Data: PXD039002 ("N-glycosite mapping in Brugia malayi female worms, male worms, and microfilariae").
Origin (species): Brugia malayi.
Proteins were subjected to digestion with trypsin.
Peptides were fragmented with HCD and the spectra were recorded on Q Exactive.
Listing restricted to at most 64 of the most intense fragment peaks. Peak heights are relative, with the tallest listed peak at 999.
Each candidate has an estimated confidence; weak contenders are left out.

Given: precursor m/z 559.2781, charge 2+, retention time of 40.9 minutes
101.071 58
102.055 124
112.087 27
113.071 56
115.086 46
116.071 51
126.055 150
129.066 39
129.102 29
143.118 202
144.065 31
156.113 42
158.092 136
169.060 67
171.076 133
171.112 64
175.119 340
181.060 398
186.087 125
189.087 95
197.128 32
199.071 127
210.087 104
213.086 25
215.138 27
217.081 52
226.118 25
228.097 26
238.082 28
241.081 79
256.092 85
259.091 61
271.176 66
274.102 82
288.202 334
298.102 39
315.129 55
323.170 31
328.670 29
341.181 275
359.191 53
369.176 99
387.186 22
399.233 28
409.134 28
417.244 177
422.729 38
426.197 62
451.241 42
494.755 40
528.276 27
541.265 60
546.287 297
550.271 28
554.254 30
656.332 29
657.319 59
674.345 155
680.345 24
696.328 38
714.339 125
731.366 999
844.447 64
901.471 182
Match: ESGLGQEELR
Estimated confidence: near certain, 99%
Also possible: none close
PTMs: none; Molecular formula: C45H76N14O19; Calculated monoisotopic mass: 1116.5411 Da; Precursor error: +0.5 ppm; Intensity explained: 72%
Ions assigned: 731.366 y6; 175.119 y1; 288.202 y2; 546.287 y4; 143.118 internal GL-CO; 901.471 y8; 417.244 y3; 674.345 y5; 158.092 y1-NH3; 199.071 b2-H2O; 186.087 internal GQ; 714.339 y6-NH3; 102.055 a1; 369.176 b4-H2O; 189.087 a2; 256.092 b3-H2O; 274.102 b3; 241.081 internal EE-H2O; 271.176 y2-NH3; 171.112 internal GL; 844.447 y7; 426.197 b5-H2O; 259.091 internal EE; 657.319 y5-NH3; 101.071 imm Q; 315.129 internal GQE; 359.191 a4; 217.081 b2; 451.241 y8++; 494.755 y9++; 422.729 y7++; 554.254 b6-H2O; 656.332 y5-H2O; 328.670 y5-H2O++; 399.233 y3-H2O; 550.271 p-H2O++; 528.276 y4-H2O; 112.087 imm R-NH3; 387.186 b4